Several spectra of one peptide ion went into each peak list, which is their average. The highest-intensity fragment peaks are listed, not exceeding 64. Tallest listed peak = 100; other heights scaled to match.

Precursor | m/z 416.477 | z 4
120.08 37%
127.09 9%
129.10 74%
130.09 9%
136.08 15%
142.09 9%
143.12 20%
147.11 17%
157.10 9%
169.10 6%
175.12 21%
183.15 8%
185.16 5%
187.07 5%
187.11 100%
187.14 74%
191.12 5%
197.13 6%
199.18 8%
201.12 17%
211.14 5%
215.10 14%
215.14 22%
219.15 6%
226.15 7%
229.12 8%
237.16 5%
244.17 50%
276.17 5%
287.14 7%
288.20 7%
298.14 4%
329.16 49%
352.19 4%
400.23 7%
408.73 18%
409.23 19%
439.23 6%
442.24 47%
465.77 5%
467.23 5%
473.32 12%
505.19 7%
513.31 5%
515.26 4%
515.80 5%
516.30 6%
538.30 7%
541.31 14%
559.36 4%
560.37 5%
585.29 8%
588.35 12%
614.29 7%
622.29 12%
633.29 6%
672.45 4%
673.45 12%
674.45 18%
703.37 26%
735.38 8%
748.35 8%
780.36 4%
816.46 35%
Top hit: RGDIVVFKYPEDPK
Probability correct: 0.99
Could also be: none in contention
Chemical formula: C77H119N19O22 | Calculated mass: 1661.8777 Da | Bond coverage: 7 of 13 | Source protein: Signal peptidase I (lepB, P00803) | Organism: Escherichia coli
Peak assignments: 120.08 F immonium; 129.10 y1-H2O; 130.09 y1-NH3; 136.08 Y immonium; 147.11 y1; 226.15 y2-H2O; 244.17 y2; 329.16 b3; 439.23 internal FKY; 442.24 b4; 505.19 internal YPED; 513.31 a5; 538.30 internal VFKY; 541.31 b5; 585.29 y5; 748.35 y6

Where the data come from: The sample was sourced from Escherichia coli. Frag. method: HCD.